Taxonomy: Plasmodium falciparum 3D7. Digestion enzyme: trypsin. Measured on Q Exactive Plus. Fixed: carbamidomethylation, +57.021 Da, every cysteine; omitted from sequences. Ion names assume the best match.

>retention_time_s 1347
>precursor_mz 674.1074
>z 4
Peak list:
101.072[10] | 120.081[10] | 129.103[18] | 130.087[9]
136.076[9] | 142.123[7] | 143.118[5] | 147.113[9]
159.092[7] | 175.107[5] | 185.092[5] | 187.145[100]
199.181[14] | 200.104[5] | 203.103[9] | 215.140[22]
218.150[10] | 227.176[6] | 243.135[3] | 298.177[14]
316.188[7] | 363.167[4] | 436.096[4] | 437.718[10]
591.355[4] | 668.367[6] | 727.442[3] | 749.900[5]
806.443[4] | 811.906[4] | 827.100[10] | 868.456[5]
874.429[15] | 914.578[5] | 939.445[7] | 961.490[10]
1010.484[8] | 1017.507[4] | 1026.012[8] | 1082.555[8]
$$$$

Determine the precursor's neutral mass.
It is 2692.400 Da, since (m/z − 1.00728) × 4 gives that value.

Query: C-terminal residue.
That is lysine (K).

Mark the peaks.
* 187.145 = a2
* 215.140 = b2
* 129.103 = y1-H2O
* 298.177 = b3-H2O
* 199.181 = int IL-CO
* 961.490 = y16++
* 101.072 = Imm-Q
* 827.100 = y21+++
* 218.150 = y2
* 136.076 = Imm-Y
* 130.087 = y1-NH3
* 147.113 = y1
* 203.103 = int TT
* 1010.484 = y9
* 1082.555 = y18++
* 1026.012 = y17++
* 316.188 = b3
* 939.445 = y8
* 159.092 = Imm-W
* 227.176 = int IL
* 185.092 = int TT-H2O
* 868.456 = y15++
* 175.107 = int TT-CO
* 811.906 = y14++
* 1017.507 = y17-NH3++
* 243.135 = int LE

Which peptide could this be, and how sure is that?
TITTILEWLEKNQLAGKDEYEAK [99%]

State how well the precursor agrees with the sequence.
The calculated value is m/z 674.1063, and the resulting error is +1.7 ppm.

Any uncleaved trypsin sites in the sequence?
2 left uncut: after K11 and K17.